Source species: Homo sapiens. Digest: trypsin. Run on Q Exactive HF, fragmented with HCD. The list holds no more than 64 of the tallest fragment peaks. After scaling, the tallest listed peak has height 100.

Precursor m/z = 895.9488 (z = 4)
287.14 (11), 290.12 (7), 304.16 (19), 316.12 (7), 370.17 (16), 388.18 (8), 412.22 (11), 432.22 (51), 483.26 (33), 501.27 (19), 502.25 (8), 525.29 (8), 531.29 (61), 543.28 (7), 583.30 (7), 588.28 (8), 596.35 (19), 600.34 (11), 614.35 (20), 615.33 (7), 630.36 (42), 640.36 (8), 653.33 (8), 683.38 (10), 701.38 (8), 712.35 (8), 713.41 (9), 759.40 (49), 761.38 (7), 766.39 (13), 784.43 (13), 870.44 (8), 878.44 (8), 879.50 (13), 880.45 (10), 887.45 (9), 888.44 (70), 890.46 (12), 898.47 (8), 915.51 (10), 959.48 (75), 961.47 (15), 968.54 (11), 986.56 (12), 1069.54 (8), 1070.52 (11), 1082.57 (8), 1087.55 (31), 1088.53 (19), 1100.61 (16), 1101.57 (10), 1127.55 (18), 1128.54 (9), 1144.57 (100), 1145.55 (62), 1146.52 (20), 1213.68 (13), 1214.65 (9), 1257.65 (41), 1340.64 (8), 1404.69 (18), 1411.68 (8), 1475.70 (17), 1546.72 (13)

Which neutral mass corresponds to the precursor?
The expression (m/z − 1.00728) × 4 evaluates to 3579.766 Da.

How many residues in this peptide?
A total of 34 residues.

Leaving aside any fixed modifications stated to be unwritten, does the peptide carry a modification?
Yes, record oxidation on M23.

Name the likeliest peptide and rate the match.
1) ASGATILSTLANLEGEETFEAAM(+15.99)LGQAEEVVQER (99%)

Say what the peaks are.
y10 1144.57; y8 959.48; y7 888.44; y4 531.29; y3 432.22; y6 759.40; y5 630.36; y11 1257.65; b6-18 483.26; y9 1087.55; b7 614.35; y2 304.16; b6 501.27; b7-18 596.35; y12 1404.69; y10-17 1127.55; b12 1100.61; b5-18 370.17; b13 1213.68; b9-18 784.43; b11 986.56; y9-17 1070.52; b11-18 968.54; b4 287.14; b8-18 683.38; b5 388.18; y9-18 1069.54; y7-18 870.44; internal EGE 316.12; internal AAM(+15.99) 290.12